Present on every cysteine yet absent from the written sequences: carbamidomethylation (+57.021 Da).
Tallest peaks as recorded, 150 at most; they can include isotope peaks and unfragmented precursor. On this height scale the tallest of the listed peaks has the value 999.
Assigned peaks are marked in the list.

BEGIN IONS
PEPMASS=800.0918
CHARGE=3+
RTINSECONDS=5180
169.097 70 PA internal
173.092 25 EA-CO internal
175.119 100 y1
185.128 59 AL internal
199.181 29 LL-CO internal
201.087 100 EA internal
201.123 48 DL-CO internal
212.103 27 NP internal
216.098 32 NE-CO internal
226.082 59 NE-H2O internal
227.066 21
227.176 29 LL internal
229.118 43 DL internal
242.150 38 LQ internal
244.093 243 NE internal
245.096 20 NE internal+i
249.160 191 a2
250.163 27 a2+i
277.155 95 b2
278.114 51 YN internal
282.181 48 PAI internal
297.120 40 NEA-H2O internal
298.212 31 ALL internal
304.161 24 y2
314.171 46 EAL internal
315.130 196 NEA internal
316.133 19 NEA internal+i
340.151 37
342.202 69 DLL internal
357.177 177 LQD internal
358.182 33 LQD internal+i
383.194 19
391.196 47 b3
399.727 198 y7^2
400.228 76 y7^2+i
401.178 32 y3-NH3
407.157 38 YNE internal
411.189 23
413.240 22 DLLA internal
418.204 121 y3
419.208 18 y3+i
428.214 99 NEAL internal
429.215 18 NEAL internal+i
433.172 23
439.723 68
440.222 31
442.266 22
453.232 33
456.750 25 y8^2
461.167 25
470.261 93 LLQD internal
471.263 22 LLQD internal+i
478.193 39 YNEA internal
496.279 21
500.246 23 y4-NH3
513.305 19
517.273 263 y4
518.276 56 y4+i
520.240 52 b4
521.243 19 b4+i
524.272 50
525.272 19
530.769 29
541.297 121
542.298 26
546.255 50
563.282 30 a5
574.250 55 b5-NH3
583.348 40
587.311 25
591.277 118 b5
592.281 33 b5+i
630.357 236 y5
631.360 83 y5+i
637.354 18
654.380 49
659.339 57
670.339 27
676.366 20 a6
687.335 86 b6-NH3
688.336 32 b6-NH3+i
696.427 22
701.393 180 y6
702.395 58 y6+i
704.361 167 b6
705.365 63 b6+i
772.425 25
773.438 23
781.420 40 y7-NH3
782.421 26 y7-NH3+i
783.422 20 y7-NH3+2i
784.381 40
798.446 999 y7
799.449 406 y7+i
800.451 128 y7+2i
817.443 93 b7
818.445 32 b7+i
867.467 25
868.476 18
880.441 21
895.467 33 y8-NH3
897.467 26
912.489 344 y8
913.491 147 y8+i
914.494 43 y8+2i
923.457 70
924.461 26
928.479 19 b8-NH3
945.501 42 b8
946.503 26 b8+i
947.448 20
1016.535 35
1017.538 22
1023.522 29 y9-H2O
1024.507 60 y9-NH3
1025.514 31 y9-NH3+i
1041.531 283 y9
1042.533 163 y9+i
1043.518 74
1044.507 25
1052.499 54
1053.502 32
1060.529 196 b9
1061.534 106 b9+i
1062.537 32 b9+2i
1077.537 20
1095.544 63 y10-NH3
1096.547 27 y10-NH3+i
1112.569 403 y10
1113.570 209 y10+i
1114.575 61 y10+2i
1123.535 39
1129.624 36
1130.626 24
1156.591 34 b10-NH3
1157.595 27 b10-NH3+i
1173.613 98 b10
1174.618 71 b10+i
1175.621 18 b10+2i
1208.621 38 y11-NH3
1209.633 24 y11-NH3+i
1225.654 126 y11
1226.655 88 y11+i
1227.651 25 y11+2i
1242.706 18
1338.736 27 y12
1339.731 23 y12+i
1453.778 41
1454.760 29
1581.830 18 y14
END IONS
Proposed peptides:
  LYNEALLQDLLAENPAIVNER (high)
Mods: none
Molecular formula: C106H172N28O35
Theoretical neutral mass: 2397.2540 Da
Intensity explained: 85%

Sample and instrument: Species sampled: Entamoeba histolytica HM-1:IMSS. Conditions of this sample: strain: HM-1:IMSS; material: trophozoites; genotype: HA-EhRacM overexpression; treatment: DSP crosslinking; medium: BIS medium; extract: anti-HA co-immunoprecipitation eluate. The enzyme used for digestion was trypsin. Run on Orbitrap Fusion Lumos.